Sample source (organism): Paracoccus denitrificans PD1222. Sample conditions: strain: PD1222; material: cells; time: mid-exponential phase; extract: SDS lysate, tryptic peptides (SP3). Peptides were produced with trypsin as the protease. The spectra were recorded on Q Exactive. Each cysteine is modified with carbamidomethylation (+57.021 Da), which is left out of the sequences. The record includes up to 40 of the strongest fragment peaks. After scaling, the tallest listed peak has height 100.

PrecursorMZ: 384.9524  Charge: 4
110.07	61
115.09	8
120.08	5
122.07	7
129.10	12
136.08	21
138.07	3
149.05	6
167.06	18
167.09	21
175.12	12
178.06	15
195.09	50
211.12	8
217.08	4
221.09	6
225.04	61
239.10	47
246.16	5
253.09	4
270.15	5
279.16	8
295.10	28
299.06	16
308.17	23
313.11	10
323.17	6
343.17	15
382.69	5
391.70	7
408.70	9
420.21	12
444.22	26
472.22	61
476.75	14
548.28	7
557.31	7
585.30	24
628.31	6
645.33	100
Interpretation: ARDELIGHPNSTAR, very high, 99%
Mods: none | Molecular formula: C63H105N23O22 | Theoretical neutral mass: 1535.7805 Da | Explained intensity: 61% | Backbone bonds with an ion: 9 of 13 | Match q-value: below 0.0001 | Organism: Paracoccus denitrificans | Measured neutral mass: 1535.780 Da | Stretches of unproven order: A1-D3, N10-T12
Labelled peaks: imm(H) at 110.07; int GH-CO at 167.09; y1 at 175.12; int GH at 195.09; b2-NH3 at 211.12; y2 at 246.16; int IGH at 308.17; y6^2 at 323.17; b3 at 343.17; y7-H2O^2 at 382.69; y7^2 at 391.70; y8^2 at 420.21; a4 at 444.22; b4 at 472.22; y9^2 at 476.75; y5 at 548.28; a5 at 557.31; b5 at 585.30; y6-NH3 at 628.31; y6 at 645.33